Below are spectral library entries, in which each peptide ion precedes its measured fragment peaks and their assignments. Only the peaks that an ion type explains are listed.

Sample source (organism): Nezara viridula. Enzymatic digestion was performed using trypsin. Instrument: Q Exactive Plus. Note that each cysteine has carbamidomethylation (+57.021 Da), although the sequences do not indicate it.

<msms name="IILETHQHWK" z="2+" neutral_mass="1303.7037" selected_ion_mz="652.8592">
<peakList>
  <pt mz="129.10" intensity="14" label="y1-H2O"/>
  <pt mz="130.09" intensity="3" label="y1-NH3"/>
  <pt mz="147.11" intensity="15" label="y1"/>
  <pt mz="159.09" intensity="15" label="W immonium"/>
  <pt mz="199.18" intensity="100" label="a2"/>
  <pt mz="215.14" intensity="3" label="internal LE-CO"/>
  <pt mz="227.18" intensity="52" label="b2"/>
  <pt mz="243.13" intensity="8" label="internal LE"/>
  <pt mz="333.19" intensity="21" label="y2"/>
  <pt mz="340.26" intensity="11" label="b3"/>
  <pt mz="418.72" intensity="9" label="y6++"/>
  <pt mz="470.25" intensity="16" label="y3"/>
  <pt mz="530.77" intensity="11" label="y8-H2O++"/>
  <pt mz="539.77" intensity="65" label="y8++"/>
  <pt mz="579.81" intensity="4" label="b9++"/>
  <pt mz="580.30" intensity="4" label="y4-H2O"/>
  <pt mz="581.29" intensity="3" label="y4-NH3"/>
  <pt mz="596.31" intensity="27" label="y9++"/>
  <pt mz="598.31" intensity="11" label="y4"/>
  <pt mz="643.86" intensity="9" label="precursor-H2O++"/>
  <pt mz="735.37" intensity="11" label="y5"/>
  <pt mz="835.47" intensity="9" label="b7"/>
  <pt mz="836.41" intensity="29" label="y6"/>
  <pt mz="947.44" intensity="9" label="y7-H2O"/>
  <pt mz="965.46" intensity="28" label="y7"/>
  <pt mz="972.52" intensity="13" label="b8"/>
  <pt mz="1060.52" intensity="4" label="y8-H2O"/>
  <pt mz="1061.53" intensity="4" label="y8-NH3"/>
  <pt mz="1078.54" intensity="62" label="y8"/>
</peakList>
</msms>
ID confidence: near certain

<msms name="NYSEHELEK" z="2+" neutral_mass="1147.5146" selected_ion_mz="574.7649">
<peakList>
  <pt mz="84.08" intensity="14" label="K-NH3 immonium"/>
  <pt mz="86.10" intensity="3" label="L/I immonium"/>
  <pt mz="87.06" intensity="8" label="a1"/>
  <pt mz="102.06" intensity="4" label="E immonium"/>
  <pt mz="110.07" intensity="7" label="H immonium"/>
  <pt mz="129.10" intensity="35" label="y1-H2O"/>
  <pt mz="130.09" intensity="13" label="y1-NH3"/>
  <pt mz="136.08" intensity="55" label="Y immonium"/>
  <pt mz="147.11" intensity="25" label="y1"/>
  <pt mz="215.14" intensity="8" label="internal EL-CO"/>
  <pt mz="243.13" intensity="5" label="internal EL"/>
  <pt mz="250.12" intensity="100" label="a2"/>
  <pt mz="258.14" intensity="7" label="y2-H2O"/>
  <pt mz="261.09" intensity="4" label="b2-NH3"/>
  <pt mz="267.11" intensity="6" label="internal EH"/>
  <pt mz="276.15" intensity="7" label="y2"/>
  <pt mz="278.11" intensity="20" label="b2"/>
  <pt mz="347.14" intensity="3" label="b3-H2O"/>
  <pt mz="354.14" intensity="4" label="internal SEH"/>
  <pt mz="365.15" intensity="3" label="b3"/>
  <pt mz="389.24" intensity="7" label="y3"/>
  <pt mz="427.21" intensity="3" label="y7-H2O++"/>
  <pt mz="436.21" intensity="11" label="y7++"/>
  <pt mz="483.18" intensity="14" label="internal SEHE"/>
  <pt mz="508.74" intensity="4" label="y8-H2O++"/>
  <pt mz="509.24" intensity="7" label="internal EHEL"/>
  <pt mz="517.74" intensity="19" label="y8++"/>
  <pt mz="518.28" intensity="6" label="y4"/>
  <pt mz="565.76" intensity="3" label="precursor-H2O++"/>
  <pt mz="566.26" intensity="10" label="precursor-NH3++"/>
  <pt mz="655.34" intensity="20" label="y5"/>
  <pt mz="760.29" intensity="6" label="b6"/>
  <pt mz="766.37" intensity="3" label="y6-H2O"/>
  <pt mz="784.38" intensity="12" label="y6"/>
  <pt mz="853.41" intensity="4" label="y7-H2O"/>
  <pt mz="871.42" intensity="66" label="y7"/>
  <pt mz="1002.41" intensity="4" label="b8"/>
  <pt mz="1034.47" intensity="4" label="y8"/>
</peakList>
</msms>
ID confidence: near certain

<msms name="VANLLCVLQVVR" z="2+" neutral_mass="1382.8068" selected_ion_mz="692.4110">
<peakList>
  <pt mz="143.12" intensity="7" label="a2"/>
  <pt mz="171.11" intensity="15" label="b2"/>
  <pt mz="175.12" intensity="13" label="y1"/>
  <pt mz="186.09" intensity="5" label="internal AN"/>
  <pt mz="200.14" intensity="14" label="internal NL-CO"/>
  <pt mz="227.18" intensity="1" label="internal LL"/>
  <pt mz="228.13" intensity="8" label="internal NL"/>
  <pt mz="257.16" intensity="2" label="a3"/>
  <pt mz="274.19" intensity="6" label="y2"/>
  <pt mz="285.16" intensity="50" label="b3"/>
  <pt mz="299.17" intensity="11" label="internal ANL"/>
  <pt mz="327.20" intensity="1" label="internal QVV"/>
  <pt mz="341.22" intensity="7" label="internal NLL"/>
  <pt mz="370.25" intensity="16" label="a4"/>
  <pt mz="373.19" intensity="1" label="internal LCV"/>
  <pt mz="373.25" intensity="7" label="y3"/>
  <pt mz="387.20" intensity="2" label="internal LLC"/>
  <pt mz="398.24" intensity="18" label="b4"/>
  <pt mz="412.25" intensity="5" label="internal ANLL"/>
  <pt mz="440.29" intensity="2" label="internal VLQV"/>
  <pt mz="486.27" intensity="2" label="internal LLCV"/>
  <pt mz="494.30" intensity="4" label="b5-NH3"/>
  <pt mz="501.25" intensity="2" label="internal NLLC"/>
  <pt mz="501.31" intensity="12" label="y4"/>
  <pt mz="511.32" intensity="5" label="b5"/>
  <pt mz="614.40" intensity="22" label="y5"/>
  <pt mz="654.33" intensity="1" label="b6-NH3"/>
  <pt mz="671.36" intensity="1" label="b6"/>
  <pt mz="713.47" intensity="23" label="y6"/>
  <pt mz="856.48" intensity="2" label="y7-NH3"/>
  <pt mz="873.50" intensity="100" label="y7"/>
  <pt mz="986.58" intensity="65" label="y8"/>
  <pt mz="1099.66" intensity="12" label="y9"/>
  <pt mz="1213.72" intensity="7" label="y10"/>
</peakList>
</msms>
ID confidence: near certain

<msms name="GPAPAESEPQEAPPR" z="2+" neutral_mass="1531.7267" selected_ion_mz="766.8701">
<peakList>
  <pt mz="127.09" intensity="19" label="a2"/>
  <pt mz="141.10" intensity="10" label="internal PA-CO"/>
  <pt mz="155.08" intensity="31" label="b2"/>
  <pt mz="169.10" intensity="17" label="internal PA"/>
  <pt mz="175.12" intensity="4" label="y1"/>
  <pt mz="198.12" intensity="5" label="a3"/>
  <pt mz="208.11" intensity="4" label="b3-H2O"/>
  <pt mz="226.12" intensity="18" label="b3"/>
  <pt mz="272.17" intensity="2" label="y2"/>
  <pt mz="298.14" intensity="25" label="internal PAE"/>
  <pt mz="323.17" intensity="2" label="b4"/>
  <pt mz="352.20" intensity="2" label="y3-NH3"/>
  <pt mz="355.16" intensity="2" label="internal EPQ"/>
  <pt mz="366.21" intensity="2" label="a5"/>
  <pt mz="369.22" intensity="51" label="y3"/>
  <pt mz="385.17" intensity="6" label="internal PAES"/>
  <pt mz="394.21" intensity="5" label="b5"/>
  <pt mz="426.20" intensity="2" label="internal PQEA"/>
  <pt mz="440.26" intensity="18" label="y4"/>
  <pt mz="505.24" intensity="6" label="b6-H2O"/>
  <pt mz="514.21" intensity="15" label="internal PAESE"/>
  <pt mz="523.25" intensity="7" label="b6"/>
  <pt mz="569.31" intensity="4" label="y5"/>
  <pt mz="645.31" intensity="9" label="y12-H2O++"/>
  <pt mz="654.31" intensity="100" label="y12++"/>
  <pt mz="689.83" intensity="6" label="y13++"/>
  <pt mz="697.36" intensity="1" label="y6"/>
  <pt mz="721.31" intensity="2" label="b8-H2O"/>
  <pt mz="739.32" intensity="7" label="b8"/>
  <pt mz="794.41" intensity="83" label="y7"/>
  <pt mz="923.46" intensity="11" label="y8"/>
  <pt mz="1010.49" intensity="37" label="y9"/>
  <pt mz="1139.54" intensity="22" label="y10"/>
  <pt mz="1146.50" intensity="2" label="b12-H2O"/>
  <pt mz="1210.57" intensity="18" label="y11"/>
  <pt mz="1307.62" intensity="37" label="y12"/>
  <pt mz="1378.66" intensity="13" label="y13"/>
</peakList>
</msms>
ID confidence: near certain

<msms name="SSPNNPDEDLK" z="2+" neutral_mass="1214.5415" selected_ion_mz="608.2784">
<peakList>
  <pt mz="84.04" intensity="4" label="E-H2O immonium"/>
  <pt mz="84.08" intensity="18" label="K-NH3 immonium"/>
  <pt mz="86.10" intensity="6" label="L/I immonium"/>
  <pt mz="102.06" intensity="7" label="E immonium"/>
  <pt mz="129.10" intensity="16" label="y1-H2O"/>
  <pt mz="130.09" intensity="3" label="y1-NH3"/>
  <pt mz="147.08" intensity="15" label="a2"/>
  <pt mz="147.11" intensity="11" label="y1"/>
  <pt mz="175.07" intensity="11" label="b2"/>
  <pt mz="184.11" intensity="6" label="internal PN-CO"/>
  <pt mz="212.10" intensity="34" label="internal PN"/>
  <pt mz="260.20" intensity="33" label="y2"/>
  <pt mz="326.15" intensity="24" label="internal PNN"/>
  <pt mz="375.22" intensity="2" label="y3"/>
  <pt mz="457.16" intensity="7" label="internal PDED"/>
  <pt mz="512.73" intensity="17" label="y9-NH3++"/>
  <pt mz="521.25" intensity="100" label="y9++"/>
  <pt mz="538.22" intensity="2" label="internal PNNPD"/>
  <pt mz="564.76" intensity="2" label="y10++"/>
  <pt mz="599.27" intensity="9" label="precursor-H2O++"/>
  <pt mz="599.76" intensity="3" label="precursor-NH3++"/>
  <pt mz="619.29" intensity="2" label="y5"/>
  <pt mz="716.34" intensity="49" label="y6"/>
  <pt mz="813.36" intensity="2" label="y7-NH3"/>
  <pt mz="830.39" intensity="26" label="y7"/>
  <pt mz="944.43" intensity="18" label="y8"/>
  <pt mz="1041.48" intensity="19" label="y9"/>
</peakList>
</msms>
ID confidence: near certain